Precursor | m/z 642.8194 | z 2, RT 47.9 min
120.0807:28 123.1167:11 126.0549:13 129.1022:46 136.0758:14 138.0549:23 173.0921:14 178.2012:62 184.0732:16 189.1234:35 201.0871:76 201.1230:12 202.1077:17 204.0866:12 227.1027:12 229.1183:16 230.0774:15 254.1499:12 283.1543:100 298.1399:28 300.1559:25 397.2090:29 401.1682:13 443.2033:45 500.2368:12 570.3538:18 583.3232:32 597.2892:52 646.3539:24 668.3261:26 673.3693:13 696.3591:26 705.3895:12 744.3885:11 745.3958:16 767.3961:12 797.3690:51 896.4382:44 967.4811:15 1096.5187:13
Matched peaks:
mz,ion
189.1234,y2 +VA
201.0871,b2 +EA
300.1559,b3 +V
397.2090,b4 +P
597.2892,b6 +EA
696.3591,b7 +V
767.3961,b8 +A
896.4382,b9 +E
967.4811,b10 +A
1096.5187,b11 +E
500.2368,y5-H2O
173.0921,a2
298.1399,internal PEA
401.1682,internal AEAE
Candidates: {"EAVPEAVAEAEVA": 0.98}
Calculated mass: 1283.6245 Da | Matched intensity: 37% | Bonds covered: 9 of 12

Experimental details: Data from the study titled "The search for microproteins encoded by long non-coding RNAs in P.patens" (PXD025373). The sample derives from Physcomitrium patens. Sample conditions: material: gametophore; extract: endogenous peptides. The experiment did not involve protease digestion of the sample. Instrument: Q Exactive HF; fragmentation: HCD.